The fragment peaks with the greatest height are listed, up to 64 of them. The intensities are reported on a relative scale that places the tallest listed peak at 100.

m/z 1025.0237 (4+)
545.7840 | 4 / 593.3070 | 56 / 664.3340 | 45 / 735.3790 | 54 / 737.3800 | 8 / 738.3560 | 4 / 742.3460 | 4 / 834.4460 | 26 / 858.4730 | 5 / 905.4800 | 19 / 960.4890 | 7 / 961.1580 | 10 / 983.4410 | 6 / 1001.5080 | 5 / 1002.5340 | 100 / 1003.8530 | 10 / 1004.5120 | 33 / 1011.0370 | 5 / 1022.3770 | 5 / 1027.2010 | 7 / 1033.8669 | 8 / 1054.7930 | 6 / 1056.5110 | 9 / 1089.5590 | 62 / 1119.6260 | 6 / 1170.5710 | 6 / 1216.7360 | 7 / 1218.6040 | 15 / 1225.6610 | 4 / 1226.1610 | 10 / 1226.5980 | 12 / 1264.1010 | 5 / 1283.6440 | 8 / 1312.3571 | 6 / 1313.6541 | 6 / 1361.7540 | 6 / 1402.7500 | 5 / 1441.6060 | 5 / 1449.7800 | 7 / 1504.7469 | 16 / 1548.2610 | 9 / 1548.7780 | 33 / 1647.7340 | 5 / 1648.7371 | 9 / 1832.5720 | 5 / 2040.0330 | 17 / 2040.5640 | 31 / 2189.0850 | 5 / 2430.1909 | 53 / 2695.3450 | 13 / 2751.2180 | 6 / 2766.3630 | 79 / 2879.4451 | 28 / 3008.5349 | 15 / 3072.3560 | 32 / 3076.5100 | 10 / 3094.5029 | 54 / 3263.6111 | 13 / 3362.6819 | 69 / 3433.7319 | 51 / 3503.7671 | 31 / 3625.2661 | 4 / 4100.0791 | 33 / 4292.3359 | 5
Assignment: LPEEWSQWLGGSSW[+3.9949]PGYVRPLPPAAIESPAVAAPAYSR
Posterior probability: 25%
Alternative assignments: LPEEWSQW[+3.9949]LGGSSWPGYVRPLPPAAIESPAVAAPAYSR [10%]
The site of the modification is ambiguous.
Ions assigned (top candidate):
m/z 593.3070: y5
m/z 664.3340: y6
m/z 735.3790: y7
m/z 737.3800: y15(2+)
m/z 742.3460: b6
m/z 834.4460: y8
m/z 905.4800: y9
m/z 1002.5340: y10
m/z 1089.5590: y11
m/z 1218.6040: y12
m/z 1225.6610: y24(2+)
m/z 1226.1610: y24(2+) 13C
m/z 1226.5980: b10
m/z 1264.1010: b22(2+)
m/z 1402.7500: y14
m/z 1504.7469: b27(2+)
m/z 1548.2610: b28(2+)
m/z 1647.7340: b14
m/z 1648.7371: b14 13C
m/z 2430.1909: b21
m/z 2695.3450: b24
m/z 2766.3630: b25
m/z 2879.4451: b26
m/z 3008.5349: b27
m/z 3263.6111: b30
m/z 3362.6819: b31
m/z 3433.7319: b32

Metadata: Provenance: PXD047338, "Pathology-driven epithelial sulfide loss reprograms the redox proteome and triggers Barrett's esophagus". Derived from Homo sapiens. Experimental condition: material: esophageal biopsy. Peptides were generated by digestion with trypsin. Data acquired on timsTOF Pro 2.